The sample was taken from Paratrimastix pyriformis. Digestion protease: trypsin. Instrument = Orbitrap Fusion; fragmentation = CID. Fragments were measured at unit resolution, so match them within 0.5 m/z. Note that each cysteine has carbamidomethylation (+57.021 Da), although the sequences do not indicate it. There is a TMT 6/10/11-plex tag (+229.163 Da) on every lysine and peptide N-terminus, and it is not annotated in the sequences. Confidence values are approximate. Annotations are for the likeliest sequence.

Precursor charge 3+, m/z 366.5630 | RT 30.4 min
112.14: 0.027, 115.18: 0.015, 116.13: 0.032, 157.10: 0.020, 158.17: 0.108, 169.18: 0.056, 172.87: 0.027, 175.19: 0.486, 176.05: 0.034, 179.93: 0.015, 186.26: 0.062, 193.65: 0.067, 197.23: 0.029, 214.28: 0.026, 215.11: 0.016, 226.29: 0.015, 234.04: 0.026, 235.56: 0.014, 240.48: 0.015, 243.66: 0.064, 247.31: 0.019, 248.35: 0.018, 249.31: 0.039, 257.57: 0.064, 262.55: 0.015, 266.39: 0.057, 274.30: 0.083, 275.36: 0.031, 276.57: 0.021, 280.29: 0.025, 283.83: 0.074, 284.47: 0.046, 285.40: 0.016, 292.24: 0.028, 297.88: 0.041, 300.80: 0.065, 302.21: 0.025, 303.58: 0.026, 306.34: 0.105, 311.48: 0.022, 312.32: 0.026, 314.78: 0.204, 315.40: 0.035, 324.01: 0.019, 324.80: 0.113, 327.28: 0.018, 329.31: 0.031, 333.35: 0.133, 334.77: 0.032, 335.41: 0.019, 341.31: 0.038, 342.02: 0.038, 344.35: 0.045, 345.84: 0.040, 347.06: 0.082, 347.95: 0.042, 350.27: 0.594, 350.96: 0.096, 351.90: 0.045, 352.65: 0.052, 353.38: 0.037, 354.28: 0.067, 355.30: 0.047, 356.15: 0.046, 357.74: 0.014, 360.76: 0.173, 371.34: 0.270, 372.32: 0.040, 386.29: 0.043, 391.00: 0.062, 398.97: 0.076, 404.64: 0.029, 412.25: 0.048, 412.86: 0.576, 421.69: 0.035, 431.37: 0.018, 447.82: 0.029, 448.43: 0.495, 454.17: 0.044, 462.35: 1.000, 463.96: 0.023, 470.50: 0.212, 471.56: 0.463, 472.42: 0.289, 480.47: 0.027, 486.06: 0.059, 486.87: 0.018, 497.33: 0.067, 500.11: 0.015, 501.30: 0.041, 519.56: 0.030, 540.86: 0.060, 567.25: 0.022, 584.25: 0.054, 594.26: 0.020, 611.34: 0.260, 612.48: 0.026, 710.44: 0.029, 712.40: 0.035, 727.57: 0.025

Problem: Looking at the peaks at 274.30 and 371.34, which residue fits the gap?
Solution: The gap equals 97.04 and corresponds to proline (P), which has a residue mass of 97.05.

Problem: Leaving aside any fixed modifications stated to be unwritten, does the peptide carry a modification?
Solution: Negative.

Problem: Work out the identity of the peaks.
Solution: 158.17 y1-NH3, 175.19 y1, 274.30 y2, 314.78 b3++, 360.76 precursor-H2O+++, 371.34 y3, 372.32 y3 iso1, 386.29 b1, 412.86 b5++, 462.35 b6++, 470.50 y4, 611.34 b3-NH3, 612.48 b3-NH3 iso1, 712.40 y6, 727.57 b4

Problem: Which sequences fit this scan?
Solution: RQNVPVR
ID confidence: 99%

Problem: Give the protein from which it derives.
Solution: Ribosome biogenesis protein RLP24 (PAPYR_8883, A0ABQ8UCE0), residues 74 to 80.